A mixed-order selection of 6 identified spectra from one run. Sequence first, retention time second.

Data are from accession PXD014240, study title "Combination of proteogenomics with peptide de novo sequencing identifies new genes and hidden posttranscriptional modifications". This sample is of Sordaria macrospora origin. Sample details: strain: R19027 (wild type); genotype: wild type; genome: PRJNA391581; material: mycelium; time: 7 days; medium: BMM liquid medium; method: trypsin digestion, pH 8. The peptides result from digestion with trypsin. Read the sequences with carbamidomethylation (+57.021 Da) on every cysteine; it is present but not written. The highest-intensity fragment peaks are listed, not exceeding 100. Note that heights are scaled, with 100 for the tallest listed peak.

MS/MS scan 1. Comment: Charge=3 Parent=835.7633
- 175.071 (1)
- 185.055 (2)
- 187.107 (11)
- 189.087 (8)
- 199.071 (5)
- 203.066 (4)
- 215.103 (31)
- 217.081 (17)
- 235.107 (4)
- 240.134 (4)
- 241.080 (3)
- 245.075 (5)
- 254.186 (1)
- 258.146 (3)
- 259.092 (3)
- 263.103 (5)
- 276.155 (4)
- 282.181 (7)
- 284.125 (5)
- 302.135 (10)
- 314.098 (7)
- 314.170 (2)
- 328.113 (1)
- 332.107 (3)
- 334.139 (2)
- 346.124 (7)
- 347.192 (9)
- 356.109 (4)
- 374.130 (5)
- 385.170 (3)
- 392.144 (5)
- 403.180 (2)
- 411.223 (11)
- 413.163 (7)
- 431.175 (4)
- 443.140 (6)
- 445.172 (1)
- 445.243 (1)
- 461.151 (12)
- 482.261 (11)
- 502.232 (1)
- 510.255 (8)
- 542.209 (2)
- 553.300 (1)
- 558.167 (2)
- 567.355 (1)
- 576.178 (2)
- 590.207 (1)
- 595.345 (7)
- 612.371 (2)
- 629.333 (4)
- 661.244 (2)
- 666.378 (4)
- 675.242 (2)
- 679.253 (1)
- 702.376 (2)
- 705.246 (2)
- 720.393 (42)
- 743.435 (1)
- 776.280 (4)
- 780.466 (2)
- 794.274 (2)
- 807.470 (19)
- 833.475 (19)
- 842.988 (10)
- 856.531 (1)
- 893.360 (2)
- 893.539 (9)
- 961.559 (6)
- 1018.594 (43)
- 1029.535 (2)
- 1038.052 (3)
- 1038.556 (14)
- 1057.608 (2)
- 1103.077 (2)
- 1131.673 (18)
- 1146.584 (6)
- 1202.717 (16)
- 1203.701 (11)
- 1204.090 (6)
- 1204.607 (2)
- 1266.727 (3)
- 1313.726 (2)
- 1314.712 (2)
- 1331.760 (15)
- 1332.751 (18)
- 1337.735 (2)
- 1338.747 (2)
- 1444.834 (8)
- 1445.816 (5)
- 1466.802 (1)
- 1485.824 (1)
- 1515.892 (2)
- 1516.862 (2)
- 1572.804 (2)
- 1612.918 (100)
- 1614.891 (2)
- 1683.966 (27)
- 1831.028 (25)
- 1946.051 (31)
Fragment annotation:
m/z 276.155: y2 +EK
m/z 347.192: y3 +A
m/z 510.255: y4 +Y
m/z 720.393: y6 +PL
m/z 833.475: y7 +L
m/z 961.559: y8 +K
m/z 1018.594: y9 +G
m/z 1131.673: y10 +L
m/z 1202.717: y11 +A
m/z 1331.760: y12 +E
m/z 666.378: y12++
m/z 1444.834: y13 +I
m/z 1515.892: y14 +A
m/z 1612.918: y15 +P
m/z 1683.966: y16 +A
m/z 1831.028: y17 +F
m/z 1946.051: y18 +D
m/z 1038.052: y19++ +E
m/z 215.103: b2 +VD
m/z 302.135: b3 +S
m/z 431.175: b4 +E
m/z 675.242: b6 +ED
m/z 893.360: b8 +FA
m/z 258.146: y2-H2O
m/z 702.376: y6-H2O
m/z 1313.726: y12-H2O
m/z 1314.712: y12-NH3
m/z 1029.535: y19-NH3++
m/z 284.125: b3-H2O
m/z 413.163: b4-H2O
m/z 542.209: b5-H2O
m/z 187.107: a2
m/z 403.180: a4
m/z 175.071: internal DS-CO
m/z 185.055: internal DS-H2O
m/z 189.087: internal SE-CO
m/z 199.071: internal SE-H2O
m/z 203.066: internal DS
m/z 217.081: internal SE
m/z 235.107: internal YA
m/z 240.134: internal APA
m/z 241.080: internal EE-H2O
m/z 245.075: internal ED
m/z 259.092: internal EE
m/z 263.103: internal DF
m/z 282.181: internal PAI
m/z 314.098: internal DSE-H2O
m/z 314.170: internal AIE
m/z 328.113: internal SEE-H2O
m/z 332.107: internal DSE
m/z 334.139: internal DFA
m/z 346.124: internal SEE
m/z 392.144: internal EDF
m/z 411.223: internal PAIE
m/z 445.243: internal PLYA
m/z 461.151: internal DSEE
m/z 482.261: internal PAIEA
m/z 595.345: internal PAIEAL
Best candidate: VDSEEDFAPAIEALGKLPLYAEK 0.99
Elution time: 90.5 minutes

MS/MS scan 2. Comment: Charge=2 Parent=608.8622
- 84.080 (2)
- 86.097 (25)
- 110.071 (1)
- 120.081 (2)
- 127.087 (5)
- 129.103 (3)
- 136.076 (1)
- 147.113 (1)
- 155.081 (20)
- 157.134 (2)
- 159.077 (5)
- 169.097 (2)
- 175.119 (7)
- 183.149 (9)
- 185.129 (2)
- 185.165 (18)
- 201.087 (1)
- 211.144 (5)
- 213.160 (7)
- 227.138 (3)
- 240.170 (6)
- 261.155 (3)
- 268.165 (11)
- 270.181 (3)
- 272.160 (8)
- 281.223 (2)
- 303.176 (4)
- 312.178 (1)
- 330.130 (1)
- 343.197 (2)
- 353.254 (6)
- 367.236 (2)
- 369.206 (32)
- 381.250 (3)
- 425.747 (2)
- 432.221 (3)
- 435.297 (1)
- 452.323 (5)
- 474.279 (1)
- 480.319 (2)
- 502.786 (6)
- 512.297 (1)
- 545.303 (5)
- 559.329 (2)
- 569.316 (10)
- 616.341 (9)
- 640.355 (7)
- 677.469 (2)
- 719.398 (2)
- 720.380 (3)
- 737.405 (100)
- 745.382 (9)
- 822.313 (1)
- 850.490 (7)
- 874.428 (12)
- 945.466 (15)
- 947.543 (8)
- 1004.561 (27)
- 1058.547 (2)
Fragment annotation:
m/z 175.119: y1 +R
m/z 312.178: y2 +H
m/z 512.297: y4 +SL
m/z 569.316: y5 +G
m/z 640.355: y6 +A
m/z 737.405: y7 +P
m/z 369.206: y7++
m/z 850.490: y8 +L
m/z 425.747: y8++
m/z 947.543: y9 +P
m/z 474.279: y9++
m/z 1004.561: y10 +G
m/z 502.786: y10++
m/z 559.329: y11++ +L
m/z 213.160: b2 +VL
m/z 270.181: b3 +G
m/z 367.236: b4 +P
m/z 480.319: b5 +L
m/z 719.398: y7-H2O
m/z 720.380: y7-NH3
m/z 185.165: a2
m/z 452.323: a5
m/z 127.087: internal GP-CO
m/z 155.081: internal GP
m/z 169.097: internal PA
m/z 183.149: internal PL-CO
m/z 211.144: internal PL
m/z 268.165: internal LGP
m/z 381.250: internal LGPL
m/z 86.097: L/I immonium
m/z 110.071: H immonium
Best candidate: VLGPLPAGSLHR 0.99
Likely interfering peptide: SALAEEALEAGR (2+, m/z 608.81): b2 159.077, b3 272.160, y3 303.176, b4 343.197, y4 432.221, y5 545.303, y6 616.341, y7 745.382, y8 874.428, y9 945.466, y10 1058.547
Elution time: 38.3 minutes

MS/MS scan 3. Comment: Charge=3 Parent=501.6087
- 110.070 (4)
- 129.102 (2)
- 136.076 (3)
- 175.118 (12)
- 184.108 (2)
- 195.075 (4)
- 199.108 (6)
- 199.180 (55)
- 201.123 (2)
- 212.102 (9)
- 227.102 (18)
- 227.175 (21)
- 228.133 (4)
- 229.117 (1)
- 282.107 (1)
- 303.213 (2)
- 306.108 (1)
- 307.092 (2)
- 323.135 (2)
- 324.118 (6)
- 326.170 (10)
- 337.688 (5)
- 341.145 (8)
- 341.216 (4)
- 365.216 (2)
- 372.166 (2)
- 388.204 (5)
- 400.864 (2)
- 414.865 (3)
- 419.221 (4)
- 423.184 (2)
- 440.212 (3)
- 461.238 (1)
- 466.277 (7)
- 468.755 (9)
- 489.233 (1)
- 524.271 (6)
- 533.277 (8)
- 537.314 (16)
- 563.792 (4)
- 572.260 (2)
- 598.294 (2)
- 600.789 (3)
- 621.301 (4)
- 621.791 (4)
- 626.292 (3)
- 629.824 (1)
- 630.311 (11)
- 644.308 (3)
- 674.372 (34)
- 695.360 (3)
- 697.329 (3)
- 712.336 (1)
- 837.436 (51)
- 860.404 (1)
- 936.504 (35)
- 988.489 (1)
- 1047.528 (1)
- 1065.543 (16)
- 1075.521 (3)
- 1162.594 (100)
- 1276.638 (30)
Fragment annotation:
m/z 175.118: y1 +R
m/z 303.213: y2 +K
m/z 466.277: y3 +Y
m/z 537.314: y4 +A
m/z 674.372: y5 +H
m/z 337.688: y5++
m/z 837.436: y6 +Y
m/z 419.221: y6++
m/z 936.504: y7 +V
m/z 468.755: y7++
m/z 1065.543: y8 +E
m/z 533.277: y8++
m/z 1162.594: y9 +P
m/z 388.204: y9+++
m/z 1276.638: y10 +N
m/z 695.360: y11++ +L
m/z 227.175: b2 +LL
m/z 341.216: b3 +N
m/z 1047.528: y8-H2O
m/z 524.271: y8-H2O++
m/z 629.824: y10-H2O++
m/z 630.311: y10-NH3++
m/z 199.180: a2
m/z 184.108: internal NP-CO
m/z 199.108: internal PE-CO
m/z 201.123: internal EV-CO
m/z 212.102: internal NP
m/z 227.102: internal PE
m/z 228.133: internal LN
m/z 229.117: internal EV
m/z 323.135: internal NPE-H2O
m/z 326.170: internal PEV
m/z 341.145: internal NPE
m/z 372.166: internal YHA
m/z 440.212: internal NPEV
m/z 489.233: internal PEVY
m/z 626.292: internal PEVYH
m/z 697.329: internal PEVYHA
m/z 110.070: H immonium
m/z 136.076: Y immonium
Best candidate: LLNPEVYHAYKR 0.99
Elution time: 25.1 minutes

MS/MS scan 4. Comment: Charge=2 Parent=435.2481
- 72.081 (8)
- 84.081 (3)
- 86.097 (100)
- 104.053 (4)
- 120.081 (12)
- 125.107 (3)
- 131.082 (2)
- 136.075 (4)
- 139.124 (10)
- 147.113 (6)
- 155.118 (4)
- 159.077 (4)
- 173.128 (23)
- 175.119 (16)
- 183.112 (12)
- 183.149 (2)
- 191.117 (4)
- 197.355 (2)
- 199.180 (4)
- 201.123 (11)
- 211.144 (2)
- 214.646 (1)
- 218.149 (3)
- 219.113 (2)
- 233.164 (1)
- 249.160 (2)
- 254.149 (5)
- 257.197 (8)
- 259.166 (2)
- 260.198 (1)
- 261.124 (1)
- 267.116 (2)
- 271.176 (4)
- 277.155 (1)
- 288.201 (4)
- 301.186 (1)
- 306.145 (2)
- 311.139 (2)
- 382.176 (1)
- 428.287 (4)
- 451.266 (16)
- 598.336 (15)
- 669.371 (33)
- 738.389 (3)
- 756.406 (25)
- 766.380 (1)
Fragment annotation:
m/z 175.119: y1 +R
m/z 288.201: y2 +I
m/z 451.266: y3 +Y
m/z 598.336: y4 +F
m/z 669.371: y5 +A
m/z 756.406: y6 +S
m/z 201.123: b2 +LS
m/z 271.176: y2-NH3
m/z 738.389: y6-H2O
m/z 183.112: b2-H2O
m/z 254.149: b3-H2O
m/z 173.128: a2
m/z 131.082: internal SA-CO
m/z 159.077: internal SA
m/z 191.117: internal AF-CO
m/z 219.113: internal AF
m/z 249.160: internal YI-CO
m/z 277.155: internal YI
m/z 306.145: internal SAF
m/z 311.139: internal FY
m/z 382.176: internal AFY
m/z 86.097: L/I immonium
m/z 120.081: F immonium
m/z 136.075: Y immonium
Best candidate: LSAFYIR 0.99
Elution time: 42.7 minutes

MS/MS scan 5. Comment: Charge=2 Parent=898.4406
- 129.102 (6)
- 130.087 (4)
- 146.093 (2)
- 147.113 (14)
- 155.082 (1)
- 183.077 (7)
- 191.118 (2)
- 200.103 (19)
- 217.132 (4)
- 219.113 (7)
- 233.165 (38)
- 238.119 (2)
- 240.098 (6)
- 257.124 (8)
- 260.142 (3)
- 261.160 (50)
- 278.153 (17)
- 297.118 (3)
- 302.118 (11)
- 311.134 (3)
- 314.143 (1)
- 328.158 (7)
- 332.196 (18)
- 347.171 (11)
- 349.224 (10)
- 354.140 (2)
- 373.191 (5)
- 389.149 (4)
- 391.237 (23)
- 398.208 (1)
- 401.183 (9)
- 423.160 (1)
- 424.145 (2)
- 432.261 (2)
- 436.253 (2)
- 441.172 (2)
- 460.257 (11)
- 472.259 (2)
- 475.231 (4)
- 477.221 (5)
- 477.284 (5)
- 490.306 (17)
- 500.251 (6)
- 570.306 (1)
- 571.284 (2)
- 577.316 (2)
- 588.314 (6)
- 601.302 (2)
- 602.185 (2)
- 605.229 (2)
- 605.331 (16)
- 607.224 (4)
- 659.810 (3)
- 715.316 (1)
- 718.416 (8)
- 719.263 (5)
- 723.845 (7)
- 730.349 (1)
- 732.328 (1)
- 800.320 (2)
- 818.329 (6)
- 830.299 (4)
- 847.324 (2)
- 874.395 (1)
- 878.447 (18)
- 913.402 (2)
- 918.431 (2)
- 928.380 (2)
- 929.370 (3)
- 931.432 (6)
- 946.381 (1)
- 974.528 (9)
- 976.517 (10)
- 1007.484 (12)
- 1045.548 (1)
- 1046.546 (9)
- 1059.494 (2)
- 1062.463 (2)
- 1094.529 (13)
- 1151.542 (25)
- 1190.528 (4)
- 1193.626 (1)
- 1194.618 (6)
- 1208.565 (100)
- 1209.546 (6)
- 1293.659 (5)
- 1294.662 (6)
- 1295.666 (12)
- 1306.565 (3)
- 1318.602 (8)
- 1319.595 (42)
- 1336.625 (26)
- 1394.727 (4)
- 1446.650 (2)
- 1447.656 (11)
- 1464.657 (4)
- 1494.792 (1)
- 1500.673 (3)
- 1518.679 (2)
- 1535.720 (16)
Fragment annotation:
m/z 147.113: y1 +K
m/z 278.153: y2 +M
m/z 391.237: y3 +L
m/z 490.306: y4 +V
m/z 605.331: y5 +D
m/z 718.416: y6 +L
m/z 878.447: y7 +C
m/z 1007.484: y8 +E
m/z 1094.529: y9 +S
m/z 1151.542: y10 +G
m/z 1208.565: y11 +G
m/z 1336.625: y12 +Q
m/z 1535.720: y14 +AQ
m/z 261.160: b2 +IF
m/z 332.196: b3 +A
m/z 460.257: b4 +Q
m/z 588.314: b5 +Q
m/z 918.431: b9
m/z 1306.565: b12 +CLD
m/z 129.102: y1-H2O
m/z 130.087: y1-NH3
m/z 260.142: y2-H2O
m/z 1318.602: y12-H2O
m/z 1319.595: y12-NH3
m/z 659.810: y12-H2O++
m/z 1447.656: y13-NH3
m/z 723.845: y13-H2O++
m/z 1518.679: y14-NH3
m/z 570.306: b5-H2O
m/z 571.284: b5-NH3
m/z 233.165: a2
m/z 432.261: a4
m/z 191.118: internal FA-CO
m/z 200.103: internal AQ
m/z 219.113: internal FA
m/z 257.124: internal QQ
m/z 347.171: internal FAQ
m/z 389.149: internal CLD
m/z 475.231: internal FAQQ
Best candidate: IFAQQGGSECLDVLMK 0.99
Elution time: 62.7 minutes

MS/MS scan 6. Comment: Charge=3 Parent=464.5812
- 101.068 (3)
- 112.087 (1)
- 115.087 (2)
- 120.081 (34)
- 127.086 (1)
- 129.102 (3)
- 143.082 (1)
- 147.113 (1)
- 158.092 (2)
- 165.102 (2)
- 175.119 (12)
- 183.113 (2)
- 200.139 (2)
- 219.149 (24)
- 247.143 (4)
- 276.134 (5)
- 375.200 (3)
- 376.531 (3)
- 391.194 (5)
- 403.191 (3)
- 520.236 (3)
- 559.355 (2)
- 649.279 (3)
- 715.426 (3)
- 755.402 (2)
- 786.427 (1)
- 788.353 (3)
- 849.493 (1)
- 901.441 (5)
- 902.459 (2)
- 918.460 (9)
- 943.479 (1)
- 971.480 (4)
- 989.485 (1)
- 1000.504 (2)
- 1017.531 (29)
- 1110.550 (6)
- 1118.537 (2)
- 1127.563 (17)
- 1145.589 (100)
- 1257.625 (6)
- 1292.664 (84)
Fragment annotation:
m/z 175.119: y1 +R
m/z 391.194: y3 +SE
m/z 520.236: y4 +E
m/z 649.279: y5 +E
m/z 403.191: y6++ +R
m/z 918.460: y7 +L
m/z 1017.531: y8 +V
m/z 1145.589: y9 +Q
m/z 1292.664: y10 +F
m/z 247.143: b2 +VF
m/z 375.200: b3 +Q
m/z 158.092: y1-NH3
m/z 788.353: y6-NH3
m/z 901.441: y7-NH3
m/z 1000.504: y8-NH3
m/z 219.149: a2
m/z 276.134: internal FQ
m/z 112.087: R-NH3 immonium
m/z 120.081: F immonium
Best candidate: VFQVLREESER 0.99
Elution time: 27.2 minutes